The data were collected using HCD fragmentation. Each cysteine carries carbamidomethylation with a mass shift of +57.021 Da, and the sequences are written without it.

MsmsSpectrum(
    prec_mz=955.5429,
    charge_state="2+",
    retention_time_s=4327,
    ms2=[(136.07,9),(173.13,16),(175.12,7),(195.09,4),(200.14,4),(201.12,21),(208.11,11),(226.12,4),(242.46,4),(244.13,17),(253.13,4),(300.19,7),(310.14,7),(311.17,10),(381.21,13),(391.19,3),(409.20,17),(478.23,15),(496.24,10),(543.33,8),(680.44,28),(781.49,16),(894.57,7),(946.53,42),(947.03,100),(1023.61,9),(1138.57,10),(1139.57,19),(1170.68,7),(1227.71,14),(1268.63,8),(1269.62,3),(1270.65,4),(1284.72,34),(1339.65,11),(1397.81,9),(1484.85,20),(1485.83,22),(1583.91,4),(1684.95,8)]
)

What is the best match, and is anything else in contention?
  QPTVSLGGFEITPPVVLR (prob. 99%)

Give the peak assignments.
internal TV-28 (173.13) | y1 (175.12) | internal TV (201.12) | b2-18 (208.11) | b2 (226.12) | internal VSL (300.19) | b3-17 (310.14) | b4-17 (409.20) | b5-17 (496.24) | y6 (680.44) | y7 (781.49) | y8 (894.57) | precursor-18(2+) (946.53) | y9 (1023.61) | y10 (1170.68) | y11 (1227.71) | y12 (1284.72) | y13 (1397.81) | y15 (1583.91) | y16 (1684.95)

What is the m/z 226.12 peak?
mz=226.12; ion=b2; description=the first 2 residues (QP), charge 1+

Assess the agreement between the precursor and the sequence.
The calculated m/z equals 955.5409; accordingly, the error equals +2.1 ppm.